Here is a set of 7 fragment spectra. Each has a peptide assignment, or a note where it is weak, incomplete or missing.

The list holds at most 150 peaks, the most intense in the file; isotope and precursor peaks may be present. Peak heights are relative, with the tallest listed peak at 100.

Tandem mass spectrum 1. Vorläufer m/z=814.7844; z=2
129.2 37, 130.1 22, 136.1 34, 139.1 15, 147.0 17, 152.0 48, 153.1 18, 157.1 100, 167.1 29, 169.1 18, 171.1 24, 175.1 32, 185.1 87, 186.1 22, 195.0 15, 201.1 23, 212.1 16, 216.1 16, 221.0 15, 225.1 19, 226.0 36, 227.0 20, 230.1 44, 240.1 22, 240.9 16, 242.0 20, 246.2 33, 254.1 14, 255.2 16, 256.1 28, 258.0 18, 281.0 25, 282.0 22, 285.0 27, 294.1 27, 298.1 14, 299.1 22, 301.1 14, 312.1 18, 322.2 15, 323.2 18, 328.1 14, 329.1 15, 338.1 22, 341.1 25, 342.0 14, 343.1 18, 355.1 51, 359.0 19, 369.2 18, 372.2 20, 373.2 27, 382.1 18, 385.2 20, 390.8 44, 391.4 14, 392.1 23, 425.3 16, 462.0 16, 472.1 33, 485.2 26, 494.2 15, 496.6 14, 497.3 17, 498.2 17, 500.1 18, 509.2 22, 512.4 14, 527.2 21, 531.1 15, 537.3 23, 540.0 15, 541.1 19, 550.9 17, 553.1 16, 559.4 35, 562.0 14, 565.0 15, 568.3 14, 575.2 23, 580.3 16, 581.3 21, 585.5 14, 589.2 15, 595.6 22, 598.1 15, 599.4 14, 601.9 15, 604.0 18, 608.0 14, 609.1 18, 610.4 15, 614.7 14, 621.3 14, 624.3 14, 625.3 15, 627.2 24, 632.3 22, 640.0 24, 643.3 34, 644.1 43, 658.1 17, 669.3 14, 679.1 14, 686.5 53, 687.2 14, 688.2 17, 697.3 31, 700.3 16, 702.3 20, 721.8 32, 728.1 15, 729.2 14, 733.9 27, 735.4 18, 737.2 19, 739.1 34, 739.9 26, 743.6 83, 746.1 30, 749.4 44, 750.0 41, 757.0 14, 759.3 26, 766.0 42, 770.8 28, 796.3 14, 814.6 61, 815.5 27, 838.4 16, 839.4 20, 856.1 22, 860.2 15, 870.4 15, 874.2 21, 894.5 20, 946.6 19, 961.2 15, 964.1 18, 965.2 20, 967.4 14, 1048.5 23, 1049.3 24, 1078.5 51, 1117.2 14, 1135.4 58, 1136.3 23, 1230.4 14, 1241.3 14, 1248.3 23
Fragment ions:
ion	m/z
y(1)	147.0
y(3)	391.4
b(2)	185.1
b(3)	298.1
b(4)	385.2
y(1)-18	129.2
y(5)-98	575.2
b(2)-18	167.1
b(6)-18	621.3
a(2)	157.1
precursor-98^2+	766.0
Ranking:
  AIISS(+79.97)SDDSS(+79.97)DEDK 15%
  AIISSSDDS(+79.97)S(+79.97)DEDK 15%
  AIISSS(+79.97)DDSS(+79.97)DEDK 15%
  AIISS(+79.97)SDDS(+79.97)SDEDK 10%
The peaks do not settle the modification site.

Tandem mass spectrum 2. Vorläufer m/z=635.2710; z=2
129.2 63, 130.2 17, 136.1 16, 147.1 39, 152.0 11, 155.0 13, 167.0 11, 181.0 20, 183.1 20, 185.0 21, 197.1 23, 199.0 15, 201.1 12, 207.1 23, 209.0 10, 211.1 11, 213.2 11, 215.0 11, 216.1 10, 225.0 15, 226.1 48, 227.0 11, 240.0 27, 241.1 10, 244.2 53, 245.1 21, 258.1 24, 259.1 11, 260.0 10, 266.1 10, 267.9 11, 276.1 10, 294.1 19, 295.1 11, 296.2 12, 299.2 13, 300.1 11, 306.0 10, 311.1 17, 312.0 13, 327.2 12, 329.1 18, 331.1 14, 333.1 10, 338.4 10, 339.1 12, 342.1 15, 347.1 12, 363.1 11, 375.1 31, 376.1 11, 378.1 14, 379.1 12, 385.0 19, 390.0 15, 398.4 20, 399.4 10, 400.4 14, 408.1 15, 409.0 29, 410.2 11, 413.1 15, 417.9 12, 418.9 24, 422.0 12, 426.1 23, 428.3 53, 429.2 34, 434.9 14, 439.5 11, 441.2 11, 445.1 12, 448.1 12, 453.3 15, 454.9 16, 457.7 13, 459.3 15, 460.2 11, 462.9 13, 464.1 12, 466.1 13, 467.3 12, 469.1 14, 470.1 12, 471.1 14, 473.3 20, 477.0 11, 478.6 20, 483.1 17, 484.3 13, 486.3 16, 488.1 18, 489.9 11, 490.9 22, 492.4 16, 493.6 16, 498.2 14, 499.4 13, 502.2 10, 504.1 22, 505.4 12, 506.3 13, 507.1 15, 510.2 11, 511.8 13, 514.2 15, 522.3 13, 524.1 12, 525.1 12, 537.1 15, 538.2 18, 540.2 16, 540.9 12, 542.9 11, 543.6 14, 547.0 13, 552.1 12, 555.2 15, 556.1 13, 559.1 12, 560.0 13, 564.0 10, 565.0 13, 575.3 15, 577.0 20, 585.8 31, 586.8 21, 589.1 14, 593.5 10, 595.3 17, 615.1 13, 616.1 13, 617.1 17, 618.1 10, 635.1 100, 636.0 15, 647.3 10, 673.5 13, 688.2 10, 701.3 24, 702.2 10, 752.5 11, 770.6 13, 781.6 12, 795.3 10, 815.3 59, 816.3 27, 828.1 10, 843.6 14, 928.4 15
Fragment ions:
ion	m/z
y(1)	147.1
y(2)	276.1
y(3)	375.1
y(4)	504.1
b(2)	244.2
b(4)	471.1
y(6)-98	701.3
y(7)-98	815.3
y(8)-98	928.4
b(3)-18	339.1
b(5)-98	540.2
a(3)	329.1
precursor-98^2+	585.8
y(3) 13C	376.1
y(6)-98 13C	702.2
y(7)-98 13C	816.3
Ranking:
  ENINS(+79.97)QEVEK 99%
Molecular formula: C48H81N14O24P; Calculated monoisotopic mass: 1268.5286 Da; Precursor mass error: -0.9 ppm; From protein: Pinin (Pnn, O35691); Taxon: Mus musculus

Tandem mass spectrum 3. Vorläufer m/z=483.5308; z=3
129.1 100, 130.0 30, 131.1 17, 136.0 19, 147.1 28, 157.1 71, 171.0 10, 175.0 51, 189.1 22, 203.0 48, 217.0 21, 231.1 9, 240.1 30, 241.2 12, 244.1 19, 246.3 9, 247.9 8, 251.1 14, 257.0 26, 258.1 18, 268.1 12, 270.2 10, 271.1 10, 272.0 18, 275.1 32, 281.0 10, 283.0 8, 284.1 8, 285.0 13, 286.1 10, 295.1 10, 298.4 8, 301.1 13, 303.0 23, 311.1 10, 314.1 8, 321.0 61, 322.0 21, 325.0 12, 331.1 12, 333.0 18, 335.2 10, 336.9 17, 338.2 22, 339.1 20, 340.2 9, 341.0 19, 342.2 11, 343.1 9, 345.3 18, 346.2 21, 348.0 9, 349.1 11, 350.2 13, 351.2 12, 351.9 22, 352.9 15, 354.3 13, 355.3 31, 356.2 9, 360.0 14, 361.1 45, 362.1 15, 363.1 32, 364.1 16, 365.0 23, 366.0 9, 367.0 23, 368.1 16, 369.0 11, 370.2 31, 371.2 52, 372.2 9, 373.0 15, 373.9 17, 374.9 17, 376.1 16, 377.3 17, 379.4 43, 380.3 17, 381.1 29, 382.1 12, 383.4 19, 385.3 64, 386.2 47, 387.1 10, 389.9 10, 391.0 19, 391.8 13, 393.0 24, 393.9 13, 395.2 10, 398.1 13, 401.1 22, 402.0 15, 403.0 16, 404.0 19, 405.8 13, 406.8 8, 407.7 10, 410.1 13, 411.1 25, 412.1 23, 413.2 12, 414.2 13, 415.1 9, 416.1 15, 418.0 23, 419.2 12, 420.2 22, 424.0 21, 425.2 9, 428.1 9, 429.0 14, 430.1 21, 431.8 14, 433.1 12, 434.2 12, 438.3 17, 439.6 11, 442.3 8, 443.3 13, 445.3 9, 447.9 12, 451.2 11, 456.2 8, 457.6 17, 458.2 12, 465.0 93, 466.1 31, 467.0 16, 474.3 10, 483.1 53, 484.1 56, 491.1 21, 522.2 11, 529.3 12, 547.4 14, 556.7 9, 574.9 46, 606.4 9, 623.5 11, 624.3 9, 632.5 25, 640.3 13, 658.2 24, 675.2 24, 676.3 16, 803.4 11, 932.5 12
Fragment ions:
ion	m/z
y(1)	147.1
y(2)	275.1
y(4)	491.1
y(5)	606.4
b(2)	203.0
y(1)-18	129.1
y(10)-98^2+	574.9
a(2)	175.0
Ranking:
  SDSEEKS(+79.97)DSEKK 75%
  SDSEEKSDS(+79.97)EKK 10%
  SDS(+79.97)EEKSDSEKK 10%
The peaks do not settle the modification site.
From protein: Translocation protein SEC62 (Sec62, Q8BU14); Taxon: Mus musculus

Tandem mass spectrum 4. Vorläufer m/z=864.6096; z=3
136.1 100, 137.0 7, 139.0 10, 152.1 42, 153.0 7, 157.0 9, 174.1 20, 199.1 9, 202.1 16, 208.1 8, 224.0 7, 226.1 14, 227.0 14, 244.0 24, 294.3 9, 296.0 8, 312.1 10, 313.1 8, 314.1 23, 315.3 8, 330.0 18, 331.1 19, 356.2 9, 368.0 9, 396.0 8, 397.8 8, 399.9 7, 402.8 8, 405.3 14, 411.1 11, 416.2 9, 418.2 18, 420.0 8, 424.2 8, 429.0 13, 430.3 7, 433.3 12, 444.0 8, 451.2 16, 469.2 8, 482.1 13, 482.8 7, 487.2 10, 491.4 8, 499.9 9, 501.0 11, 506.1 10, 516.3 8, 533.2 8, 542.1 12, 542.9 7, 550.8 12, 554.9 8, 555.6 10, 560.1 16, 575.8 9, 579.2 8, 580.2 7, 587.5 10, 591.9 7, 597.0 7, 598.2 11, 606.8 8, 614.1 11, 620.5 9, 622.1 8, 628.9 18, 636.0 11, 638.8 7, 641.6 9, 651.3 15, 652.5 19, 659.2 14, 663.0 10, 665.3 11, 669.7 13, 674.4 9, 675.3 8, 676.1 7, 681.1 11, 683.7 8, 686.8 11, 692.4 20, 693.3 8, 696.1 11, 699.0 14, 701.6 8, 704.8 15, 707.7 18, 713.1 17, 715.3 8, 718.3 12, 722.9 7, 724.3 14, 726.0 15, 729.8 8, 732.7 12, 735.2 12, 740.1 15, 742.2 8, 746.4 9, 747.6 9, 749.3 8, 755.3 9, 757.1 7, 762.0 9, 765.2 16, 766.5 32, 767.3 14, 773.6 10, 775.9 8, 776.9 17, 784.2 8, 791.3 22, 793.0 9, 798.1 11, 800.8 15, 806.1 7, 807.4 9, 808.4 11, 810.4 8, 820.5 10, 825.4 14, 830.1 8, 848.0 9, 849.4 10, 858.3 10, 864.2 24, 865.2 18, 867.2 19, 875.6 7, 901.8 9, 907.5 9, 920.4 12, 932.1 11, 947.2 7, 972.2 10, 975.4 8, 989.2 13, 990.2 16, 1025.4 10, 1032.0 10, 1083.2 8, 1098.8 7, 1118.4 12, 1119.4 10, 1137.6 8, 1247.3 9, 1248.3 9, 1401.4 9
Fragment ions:
ion	m/z
y(6)	791.3
y(7)	920.4
y(14)^2+	907.5
b(2)	202.1
b(3)	331.1
b(11)	1247.3
y(9)-98	1118.4
b(3)-17	314.1
a(2)	174.1
y(3) or b(4)	418.2
y(9)-98 13C	1119.4
Ranking:
  NSESDMDS(+79.97)EDGEES(+79.97)EEEDRDK 80%
  NSES(+79.97)DMDSEDGEES(+79.97)EEEDRDK 15%
The peaks do not settle the modification site.
From protein: Myb-binding protein 1A (Mybbp1a, Q7TPV4); Taxon: Mus musculus

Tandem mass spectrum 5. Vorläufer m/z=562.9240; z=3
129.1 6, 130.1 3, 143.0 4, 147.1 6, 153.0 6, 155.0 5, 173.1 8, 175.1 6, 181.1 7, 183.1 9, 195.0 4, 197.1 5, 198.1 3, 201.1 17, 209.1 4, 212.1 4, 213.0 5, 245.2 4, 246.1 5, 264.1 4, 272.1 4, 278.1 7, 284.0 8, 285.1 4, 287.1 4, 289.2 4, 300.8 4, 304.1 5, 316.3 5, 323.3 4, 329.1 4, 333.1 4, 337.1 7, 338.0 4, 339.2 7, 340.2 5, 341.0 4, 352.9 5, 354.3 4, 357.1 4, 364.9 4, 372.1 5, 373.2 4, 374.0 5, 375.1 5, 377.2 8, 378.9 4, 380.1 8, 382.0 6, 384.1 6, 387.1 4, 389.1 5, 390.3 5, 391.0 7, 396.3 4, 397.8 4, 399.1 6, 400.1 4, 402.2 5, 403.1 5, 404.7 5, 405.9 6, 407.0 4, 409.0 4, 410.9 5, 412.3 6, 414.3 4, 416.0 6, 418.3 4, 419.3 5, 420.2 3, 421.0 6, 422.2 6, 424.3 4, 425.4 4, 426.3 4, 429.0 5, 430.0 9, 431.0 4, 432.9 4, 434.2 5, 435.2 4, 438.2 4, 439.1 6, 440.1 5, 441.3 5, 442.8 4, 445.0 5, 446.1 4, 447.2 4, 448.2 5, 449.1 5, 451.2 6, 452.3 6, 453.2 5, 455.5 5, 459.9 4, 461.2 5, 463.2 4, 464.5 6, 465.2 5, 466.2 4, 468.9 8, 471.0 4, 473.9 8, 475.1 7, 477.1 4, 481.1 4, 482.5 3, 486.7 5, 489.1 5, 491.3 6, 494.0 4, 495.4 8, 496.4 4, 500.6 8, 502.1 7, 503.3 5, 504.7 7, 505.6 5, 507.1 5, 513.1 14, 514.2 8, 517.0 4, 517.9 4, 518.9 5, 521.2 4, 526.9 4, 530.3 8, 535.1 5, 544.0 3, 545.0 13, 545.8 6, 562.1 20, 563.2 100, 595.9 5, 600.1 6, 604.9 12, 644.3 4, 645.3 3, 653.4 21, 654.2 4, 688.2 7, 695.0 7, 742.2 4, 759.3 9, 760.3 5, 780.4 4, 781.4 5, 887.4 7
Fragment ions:
ion	m/z
y(1)	175.1
y(2)	289.2
y(3)	402.2
y(6)	688.2
y(7)	759.3
y(7)^2+	380.1
y(8)	887.4
y(9)^2+	513.1
y(11)^2+	604.9
y(12)^2+	653.4
b(2)	201.1
b(3)	382.0
b(9)^2+	500.6
b(3)-98	284.0
a(2)	173.1
y(7) 13C	760.3
Ranking:
  AET(+79.97)PPSHQAGTQLNR 98%
Molecular formula: C66H108N23O27P; Calculated monoisotopic mass: 1685.7523 Da; Precursor mass error: -1.2 ppm; From protein: Trinucleotide repeat-containing gene 6C protein (Tnrc6c, Q3UHC0); Taxon: Mus musculus

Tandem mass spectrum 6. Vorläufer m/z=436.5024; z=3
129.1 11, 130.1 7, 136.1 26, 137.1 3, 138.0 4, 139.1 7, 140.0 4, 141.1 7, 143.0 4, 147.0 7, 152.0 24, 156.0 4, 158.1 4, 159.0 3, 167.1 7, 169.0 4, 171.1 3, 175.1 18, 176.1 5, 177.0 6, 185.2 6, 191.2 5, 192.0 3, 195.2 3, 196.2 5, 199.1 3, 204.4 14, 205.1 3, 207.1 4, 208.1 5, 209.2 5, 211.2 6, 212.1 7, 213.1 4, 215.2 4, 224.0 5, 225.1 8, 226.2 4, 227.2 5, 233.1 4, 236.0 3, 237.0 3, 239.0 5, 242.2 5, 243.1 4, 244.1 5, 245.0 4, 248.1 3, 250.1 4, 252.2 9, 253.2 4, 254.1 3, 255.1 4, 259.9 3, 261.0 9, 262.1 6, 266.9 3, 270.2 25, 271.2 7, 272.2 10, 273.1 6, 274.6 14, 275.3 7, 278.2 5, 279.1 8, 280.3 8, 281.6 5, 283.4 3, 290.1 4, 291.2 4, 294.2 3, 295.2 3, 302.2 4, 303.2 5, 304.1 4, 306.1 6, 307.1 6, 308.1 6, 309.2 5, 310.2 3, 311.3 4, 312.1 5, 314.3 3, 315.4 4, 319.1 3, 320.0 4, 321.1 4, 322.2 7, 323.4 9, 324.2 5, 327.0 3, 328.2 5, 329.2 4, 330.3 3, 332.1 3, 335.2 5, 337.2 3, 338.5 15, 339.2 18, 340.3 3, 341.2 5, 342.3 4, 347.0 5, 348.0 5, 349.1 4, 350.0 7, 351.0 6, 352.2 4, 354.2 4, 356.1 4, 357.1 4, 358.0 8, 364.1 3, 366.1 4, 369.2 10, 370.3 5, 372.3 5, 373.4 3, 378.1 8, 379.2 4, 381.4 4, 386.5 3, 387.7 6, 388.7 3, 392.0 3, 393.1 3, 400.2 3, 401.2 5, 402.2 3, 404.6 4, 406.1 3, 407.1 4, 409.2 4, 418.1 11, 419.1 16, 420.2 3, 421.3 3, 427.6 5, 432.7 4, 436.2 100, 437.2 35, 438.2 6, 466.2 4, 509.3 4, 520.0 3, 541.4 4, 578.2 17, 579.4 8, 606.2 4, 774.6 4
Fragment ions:
ion	m/z
y(1)	175.1
y(2)	272.2
y(3)	369.2
b(2)	270.2
b(2)-18	252.2
b(3)-98	339.2
b(3)-18	419.1
a(1)	129.1
a(2)	242.2
a(3)	409.2
b(3)-18 13C	420.2
Ranking:
  RLS(+79.97)PS(+79.97)AS(+79.97)PPR 98%
Molecular formula: C45H81N16O23P3; Calculated monoisotopic mass: 1306.4873 Da; Precursor mass error: -1.5 ppm; From protein: Serine/arginine repetitive matrix protein 1 (Srrm1, Q52KI8); Taxon: Mus musculus

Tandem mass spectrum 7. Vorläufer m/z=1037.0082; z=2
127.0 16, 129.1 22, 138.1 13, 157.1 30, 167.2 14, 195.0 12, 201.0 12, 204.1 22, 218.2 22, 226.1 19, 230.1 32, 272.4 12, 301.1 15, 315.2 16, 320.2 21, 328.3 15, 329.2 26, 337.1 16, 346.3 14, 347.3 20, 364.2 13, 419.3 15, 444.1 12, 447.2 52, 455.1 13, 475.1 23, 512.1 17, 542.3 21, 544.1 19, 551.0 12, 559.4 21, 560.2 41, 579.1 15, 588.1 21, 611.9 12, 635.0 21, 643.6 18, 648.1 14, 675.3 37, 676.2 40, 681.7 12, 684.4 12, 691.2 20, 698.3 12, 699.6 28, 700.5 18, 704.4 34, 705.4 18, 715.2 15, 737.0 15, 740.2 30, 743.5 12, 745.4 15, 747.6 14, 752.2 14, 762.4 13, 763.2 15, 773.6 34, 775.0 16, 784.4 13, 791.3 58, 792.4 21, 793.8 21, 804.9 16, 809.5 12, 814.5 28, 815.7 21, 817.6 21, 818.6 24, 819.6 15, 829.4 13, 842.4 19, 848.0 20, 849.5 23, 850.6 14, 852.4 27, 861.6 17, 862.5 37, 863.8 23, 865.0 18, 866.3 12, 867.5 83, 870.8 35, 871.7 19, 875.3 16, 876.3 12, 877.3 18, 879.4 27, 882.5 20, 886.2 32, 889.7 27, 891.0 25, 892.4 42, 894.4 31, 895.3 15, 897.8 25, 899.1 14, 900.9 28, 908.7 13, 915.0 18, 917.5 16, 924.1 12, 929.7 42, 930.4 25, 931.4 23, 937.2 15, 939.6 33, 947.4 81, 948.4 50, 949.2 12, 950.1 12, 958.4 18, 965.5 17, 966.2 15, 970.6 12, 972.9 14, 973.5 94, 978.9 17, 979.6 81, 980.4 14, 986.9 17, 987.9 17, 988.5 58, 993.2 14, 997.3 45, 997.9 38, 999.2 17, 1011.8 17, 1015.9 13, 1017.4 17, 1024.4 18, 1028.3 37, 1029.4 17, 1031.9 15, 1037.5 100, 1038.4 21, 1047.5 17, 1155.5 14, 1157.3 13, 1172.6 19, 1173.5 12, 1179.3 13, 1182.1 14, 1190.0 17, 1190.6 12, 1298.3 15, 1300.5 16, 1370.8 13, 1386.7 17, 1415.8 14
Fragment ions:
ion	m/z
y(2)	218.2
y(4)	447.2
y(5)	560.2
y(6)	675.3
y(8)	931.4
b(2)	320.2
b(6)	704.4
b(7)	791.3
y(2)-17	201.0
y(5)-18	542.3
b(9)-98	947.4
b(12)-98	1300.5
a(1) or y(1)-18	129.1
precursor-98^2+	987.9
b(6) 13C	705.4
b(7) 13C	792.4
b(9)-98 13C	948.4
Ranking:
  RYPSSISSS(+79.97)PQKDLTQAK 65%
  RYPSSISS(+79.97)SPQKDLTQAK 30%
The peaks do not settle the modification site.
From protein: Ubiquitin-associated protein 2-like (Ubap2l, Q80X50); Taxon: Mus musculus

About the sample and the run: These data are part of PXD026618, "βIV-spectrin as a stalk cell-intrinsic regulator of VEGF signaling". Source species: Mus musculus. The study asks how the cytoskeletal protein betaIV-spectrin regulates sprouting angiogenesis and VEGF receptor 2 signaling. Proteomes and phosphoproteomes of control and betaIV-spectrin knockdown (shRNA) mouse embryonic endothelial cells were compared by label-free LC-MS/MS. The peptides were measured on Orbitrap Fusion Lumos. Fragment m/z values are accurate only to about 0.5.